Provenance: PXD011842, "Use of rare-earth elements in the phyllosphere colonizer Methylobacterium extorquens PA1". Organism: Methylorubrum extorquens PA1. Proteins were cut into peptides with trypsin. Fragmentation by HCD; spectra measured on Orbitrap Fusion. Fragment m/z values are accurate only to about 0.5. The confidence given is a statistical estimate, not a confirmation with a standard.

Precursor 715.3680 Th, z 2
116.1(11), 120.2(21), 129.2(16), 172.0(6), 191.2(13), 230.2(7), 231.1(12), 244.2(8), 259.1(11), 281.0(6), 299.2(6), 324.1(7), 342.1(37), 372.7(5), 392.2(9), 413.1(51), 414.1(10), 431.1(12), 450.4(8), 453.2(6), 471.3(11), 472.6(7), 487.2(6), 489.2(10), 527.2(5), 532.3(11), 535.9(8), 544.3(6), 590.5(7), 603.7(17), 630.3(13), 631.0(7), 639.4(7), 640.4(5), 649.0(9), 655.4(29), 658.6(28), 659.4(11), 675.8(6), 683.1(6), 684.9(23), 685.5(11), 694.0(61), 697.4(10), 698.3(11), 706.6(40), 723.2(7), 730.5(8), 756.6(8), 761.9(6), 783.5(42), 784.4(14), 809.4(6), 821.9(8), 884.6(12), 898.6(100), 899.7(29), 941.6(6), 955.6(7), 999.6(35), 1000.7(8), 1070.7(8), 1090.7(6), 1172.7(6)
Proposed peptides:
1. [+43.0058]-AGSTATPAAGETKKP: probable, 90%
Chemical formula: C59H100N18O23
Calculated monoisotopic mass: 1428.7209 Da
Share of listed intensity explained: 53%
Neutral mass: 1428.721 Da
Order taken from the database: P7-A8, G10-K13
Identified fragments:
- y9, 898.6
- b5-H2O, 413.1
- y8-H2O, 783.5
- precursor-H2O^2+, 706.6
- b4-H2O, 342.1
- y10, 999.6
- y9 13C, 899.7
- y14^2+, 658.6
- y8-H2O 13C, 784.4
- b5, 431.1
- a3, 231.1
- y6, 659.4
- b3, 259.1
- b6, 532.3
- y1, 116.1
- b5-H2O 13C, 414.1
- y10 13C, 1000.7
- y2, 244.2
- y11^2+, 535.9
- y7, 730.5
- y11, 1070.7
- b2, 172.0